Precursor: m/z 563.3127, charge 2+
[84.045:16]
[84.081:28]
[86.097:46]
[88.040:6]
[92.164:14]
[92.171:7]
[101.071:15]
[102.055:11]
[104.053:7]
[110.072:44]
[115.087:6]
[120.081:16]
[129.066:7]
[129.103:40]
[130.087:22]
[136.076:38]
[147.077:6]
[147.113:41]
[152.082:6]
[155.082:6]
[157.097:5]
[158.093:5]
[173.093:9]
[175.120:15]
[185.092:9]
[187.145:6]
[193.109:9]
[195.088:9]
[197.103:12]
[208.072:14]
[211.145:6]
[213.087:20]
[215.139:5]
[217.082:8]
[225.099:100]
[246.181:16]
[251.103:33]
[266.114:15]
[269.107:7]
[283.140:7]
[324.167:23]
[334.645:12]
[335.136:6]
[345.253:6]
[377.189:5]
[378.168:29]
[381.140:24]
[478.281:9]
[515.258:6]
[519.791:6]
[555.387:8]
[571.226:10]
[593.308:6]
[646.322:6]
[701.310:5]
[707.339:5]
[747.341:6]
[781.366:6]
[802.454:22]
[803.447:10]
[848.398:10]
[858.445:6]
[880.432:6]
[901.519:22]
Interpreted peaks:
y1: 147.113
y2: 246.181
y3: 345.253
y5: 555.387
y7: 802.454
y8: 901.519
y9++: 519.791
b2: 225.099
b3: 324.167
b5: 571.226
b6++: 334.645
b7: 781.366
b8: 880.432
y1-H2O: 129.103
y1-NH3: 130.087
a2: 197.103
int. PL: 211.145
immonium K-NH3: 84.081
immonium L/I: 86.097
immonium H: 110.072
Proposed peptides: {"SHVSC[Carbamidomethyl]PLVVK": 0.99}
Modified residues: carbamidomethylation on C5
Precursor error: +8.5 ppm
Intensity explained: 50%
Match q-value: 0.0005
Specificity: one end was not made by the enzyme
Order not fixed by the main ion series: S4-C5

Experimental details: Organism(s): Mus musculus. Experimental condition: material: brain tryptic digest; dose: 100 ng peptide injected. Proteins were cut into peptides with trypsin. Instrument: Q Exactive, HCD.